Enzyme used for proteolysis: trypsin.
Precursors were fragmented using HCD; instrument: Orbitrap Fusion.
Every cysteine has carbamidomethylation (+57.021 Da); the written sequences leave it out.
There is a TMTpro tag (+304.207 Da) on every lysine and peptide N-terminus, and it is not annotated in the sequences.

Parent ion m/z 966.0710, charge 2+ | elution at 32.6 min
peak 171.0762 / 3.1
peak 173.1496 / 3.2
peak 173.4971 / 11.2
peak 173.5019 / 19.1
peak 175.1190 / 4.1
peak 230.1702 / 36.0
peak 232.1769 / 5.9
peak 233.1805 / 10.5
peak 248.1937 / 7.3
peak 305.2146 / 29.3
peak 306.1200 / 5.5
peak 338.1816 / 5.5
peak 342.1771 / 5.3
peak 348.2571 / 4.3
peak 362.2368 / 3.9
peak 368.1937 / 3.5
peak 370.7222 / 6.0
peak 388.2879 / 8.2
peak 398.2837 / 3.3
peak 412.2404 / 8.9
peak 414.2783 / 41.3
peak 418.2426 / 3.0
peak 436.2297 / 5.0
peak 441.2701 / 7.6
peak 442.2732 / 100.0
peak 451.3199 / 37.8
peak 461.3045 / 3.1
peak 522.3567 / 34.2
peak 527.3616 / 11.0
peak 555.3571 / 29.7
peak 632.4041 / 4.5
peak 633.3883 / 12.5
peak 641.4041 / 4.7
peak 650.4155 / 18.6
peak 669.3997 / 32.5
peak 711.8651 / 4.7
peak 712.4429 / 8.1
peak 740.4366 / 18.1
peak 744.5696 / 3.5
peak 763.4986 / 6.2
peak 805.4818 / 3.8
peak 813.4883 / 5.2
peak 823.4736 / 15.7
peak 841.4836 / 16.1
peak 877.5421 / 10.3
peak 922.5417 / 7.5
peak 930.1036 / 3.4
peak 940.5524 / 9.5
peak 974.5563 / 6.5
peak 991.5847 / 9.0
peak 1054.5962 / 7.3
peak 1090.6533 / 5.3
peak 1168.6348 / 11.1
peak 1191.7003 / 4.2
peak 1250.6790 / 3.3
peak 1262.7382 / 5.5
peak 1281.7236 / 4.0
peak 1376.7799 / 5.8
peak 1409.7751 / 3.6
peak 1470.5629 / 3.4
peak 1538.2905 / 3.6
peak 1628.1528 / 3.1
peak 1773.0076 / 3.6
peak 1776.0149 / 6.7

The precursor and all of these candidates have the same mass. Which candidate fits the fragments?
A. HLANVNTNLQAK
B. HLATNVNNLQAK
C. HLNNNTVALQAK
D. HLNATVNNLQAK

Choice D, HLNATVNNLQAK. Ion types: b and y; matched: 14 for A, 16 for B, 12 for C and 20 for D.

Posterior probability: 99%
Fragment ions: 305.2146 [cleaved tag], 342.1771 [internal-NNL], 414.2783 [a(1)], 442.2732 [b(1)], 451.3199 [y(1)], 522.3567 [y(2)], 527.3616 [a(2)], 555.3571 [b(2)], 632.4041 [y(3)-H2O], 633.3883 [y(3)-NH3], 641.4041 [a(3)], 650.4155 [y(3)], 669.3997 [b(3)], 712.4429 [a(4)], 740.4366 [b(4)], 763.4986 [y(4)], 813.4883 [a(5)], 823.4736 [b(5)-H2O], 841.4836 [b(5)], 877.5421 [y(5)], 922.5417 [b(6)-H2O], 940.5524 [b(6)], 974.5563 [y(6)-NH3], 991.5847 [y(6)], 1054.5962 [b(7)], 1090.6533 [y(7)], 1168.6348 [b(8)], 1191.7003 [y(8)], 1262.7382 [y(9)], 1281.7236 [b(9)], 1376.7799 [y(10)], 1409.7751 [b(10)]